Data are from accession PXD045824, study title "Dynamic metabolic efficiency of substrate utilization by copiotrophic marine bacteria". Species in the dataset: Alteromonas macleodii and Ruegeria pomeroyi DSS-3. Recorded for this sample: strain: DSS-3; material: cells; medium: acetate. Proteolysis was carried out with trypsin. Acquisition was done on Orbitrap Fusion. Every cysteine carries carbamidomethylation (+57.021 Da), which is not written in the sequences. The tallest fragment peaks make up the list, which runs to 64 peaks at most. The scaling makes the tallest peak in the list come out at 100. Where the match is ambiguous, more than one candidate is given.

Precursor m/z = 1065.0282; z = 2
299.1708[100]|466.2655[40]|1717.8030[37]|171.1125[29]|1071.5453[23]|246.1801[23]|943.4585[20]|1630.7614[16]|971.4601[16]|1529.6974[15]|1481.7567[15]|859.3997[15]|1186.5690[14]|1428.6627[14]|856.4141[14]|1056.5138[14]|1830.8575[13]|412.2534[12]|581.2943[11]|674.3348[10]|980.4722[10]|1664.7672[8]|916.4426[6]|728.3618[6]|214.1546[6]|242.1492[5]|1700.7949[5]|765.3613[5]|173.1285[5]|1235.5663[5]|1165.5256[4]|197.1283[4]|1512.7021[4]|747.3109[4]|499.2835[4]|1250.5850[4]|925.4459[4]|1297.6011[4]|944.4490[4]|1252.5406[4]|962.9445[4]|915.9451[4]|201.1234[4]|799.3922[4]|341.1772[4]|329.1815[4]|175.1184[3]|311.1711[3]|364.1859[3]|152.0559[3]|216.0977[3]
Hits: {"GIQISTTNQDKSGAFDGYVK": "confident, 99%"}
Elemental formula: C92H145N25O33
Theoretical neutral mass: 2128.0437 Da
Cleavages seen: 15 of 19
Protein match: D-3-phosphoglycerate dehydrogenase (serA, Q5LN57)
Position in protein: 397-416
Organism: Ruegeria pomeroyi
Observed mass: 2128.042 Da
Residues whose order the peaks leave open: G1-I2, N8-Q9, G17-Y18, V19-K20
Peak assignments:
| m/z | ion |
|---|---|
| 299.1708 | b(3) |
| 466.2655 | y(4) |
| 1717.8030 | y(16) |
| 171.1125 | b(2) |
| 1071.5453 | y(10) |
| 246.1801 | y(2) |
| 943.4585 | y(9) |
| 1630.7614 | y(15) |
| 971.4601 | y(18)-NH3 2+ |
| 1529.6974 | y(14) |
| 859.3997 | y(16) 2+ |
| 1186.5690 | y(11) |
| 1428.6627 | y(13) |
| 856.4141 | y(8) |
| 1056.5138 | parent-NH3 2+ |
| 1830.8575 | y(17) |
| 412.2534 | b(4) |
| 581.2943 | y(5) |
| 916.4426 | y(17) 2+ 13C |
| 728.3618 | y(6) |
| 214.1546 | internal IQ-CO |
| 242.1492 | internal IQ |
| 1700.7949 | y(16)-NH3 |
| 765.3613 | y(14) 2+ |
| 173.1285 | internal IS-CO |
| 1512.7021 | y(14)-NH3 |
| 499.2835 | b(5) |
| 925.4459 | y(9)-H2O |
| 1297.6011 | y(12)-NH3 |
| 915.9451 | y(17) 2+ |
| 201.1234 | internal IS |
| 799.3922 | y(7) |
| 329.1815 | internal QIS |
| 311.1711 | internal QIS-H2O |
| 216.0977 | internal TN |